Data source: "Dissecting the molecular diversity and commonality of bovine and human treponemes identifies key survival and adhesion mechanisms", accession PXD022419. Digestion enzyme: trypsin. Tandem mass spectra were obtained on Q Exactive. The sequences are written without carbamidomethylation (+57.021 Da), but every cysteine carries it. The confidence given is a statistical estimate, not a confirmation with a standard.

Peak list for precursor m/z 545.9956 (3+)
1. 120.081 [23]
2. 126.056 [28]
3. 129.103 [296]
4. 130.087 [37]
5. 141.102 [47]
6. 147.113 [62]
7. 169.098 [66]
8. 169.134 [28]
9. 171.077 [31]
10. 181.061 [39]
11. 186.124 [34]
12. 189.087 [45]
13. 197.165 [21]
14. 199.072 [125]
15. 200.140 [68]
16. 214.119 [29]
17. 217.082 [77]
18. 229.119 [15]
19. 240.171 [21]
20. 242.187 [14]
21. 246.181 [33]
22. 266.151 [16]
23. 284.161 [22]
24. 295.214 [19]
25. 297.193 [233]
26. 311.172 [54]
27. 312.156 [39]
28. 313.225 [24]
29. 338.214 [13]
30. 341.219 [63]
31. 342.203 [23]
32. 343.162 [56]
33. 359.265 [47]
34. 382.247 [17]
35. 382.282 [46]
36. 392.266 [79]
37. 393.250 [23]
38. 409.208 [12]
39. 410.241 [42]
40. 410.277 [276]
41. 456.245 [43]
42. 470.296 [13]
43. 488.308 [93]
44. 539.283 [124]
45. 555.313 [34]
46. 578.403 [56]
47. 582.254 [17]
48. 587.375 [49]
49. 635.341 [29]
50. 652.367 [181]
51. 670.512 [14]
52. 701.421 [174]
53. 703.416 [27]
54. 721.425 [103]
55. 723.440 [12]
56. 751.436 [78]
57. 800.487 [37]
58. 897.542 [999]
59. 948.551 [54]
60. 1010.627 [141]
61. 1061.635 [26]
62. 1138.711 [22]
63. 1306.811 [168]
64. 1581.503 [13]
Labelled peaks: 147.113: y1, 246.181: y2, 359.265: y3, 488.308: y4, 587.375: y5, 701.421: y6, 800.487: y7, 897.542: y8, 1010.627: y9, 1138.711: y10, 1306.811: y12, 217.082: b2, 129.103: y1-H2O, 130.087: y1-NH3, 470.296: y4-H2O, 199.072: b2-H2O, 312.156: b3-H2O, 409.208: b4-H2O, 721.425: b7-H2O, 189.087: a2, 141.102: int. PA-CO, 169.098: int. PA, 186.124: int. VN-CO, 200.140: int. AK, 214.119: int. VN, 229.119: int. VE, 242.187: int. KI, 297.193: int. PAK, 311.172: int. PVN, 313.225: int. AKI, 342.203: int. VEL, 343.162: int. NVE, 410.241: int. PVNV, 410.277: int. IPAK, 456.245: int. NVEL, 539.283: int. PVNVE, 652.367: int. PVNVEL
Leading candidate: ESIPAKIPVNVELVK
How sure: 0.99
Other contenders: none found
PTMs: none; Formula: C75H130N18O22; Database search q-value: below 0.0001; Neutral mass: 1634.965 Da; Residues the ladder does not order: E1-S2, P4-A5